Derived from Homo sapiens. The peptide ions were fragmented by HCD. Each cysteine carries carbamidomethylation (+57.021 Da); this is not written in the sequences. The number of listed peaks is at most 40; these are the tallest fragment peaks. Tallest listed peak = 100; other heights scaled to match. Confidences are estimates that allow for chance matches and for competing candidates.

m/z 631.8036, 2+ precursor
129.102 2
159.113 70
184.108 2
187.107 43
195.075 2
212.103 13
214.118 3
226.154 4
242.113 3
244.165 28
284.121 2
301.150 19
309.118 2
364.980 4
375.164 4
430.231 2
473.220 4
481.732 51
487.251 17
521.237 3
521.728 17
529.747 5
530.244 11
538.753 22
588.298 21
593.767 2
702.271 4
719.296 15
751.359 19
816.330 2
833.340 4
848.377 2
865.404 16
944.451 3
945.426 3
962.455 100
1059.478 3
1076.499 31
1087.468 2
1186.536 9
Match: SVNPNYTGGEPK
Reliability: almost certain, 99%
Next best: none
Modifications: none
Formula: C54H83N15O20
Calculated monoisotopic mass: 1261.5939 Da
Intensity explained: 88%
Protein match: Homeobox protein Hox-D4 (HOXD4, P09016)
Protein positions: 144-155
Species: Homo sapiens
Interpreted peaks:
129.102	y1-H2O
159.113	a2
184.108	int NP-CO
187.107	b2
212.103	int NP
214.118	int VN
226.154	y2-H2O
244.165	y2
284.121	b3-NH3
301.150	b3
375.164	int PNY
430.231	y4
473.220	y9-NH3 2+
481.732	y9 2+
487.251	y5
529.747	y10-H2O 2+
530.244	y10-NH3 2+
538.753	y10 2+
588.298	y6
751.359	y7
848.377	y8-NH3
865.404	y8
944.451	y9-H2O
945.426	y9-NH3
962.455	y9
1059.478	y10-NH3
1076.499	y10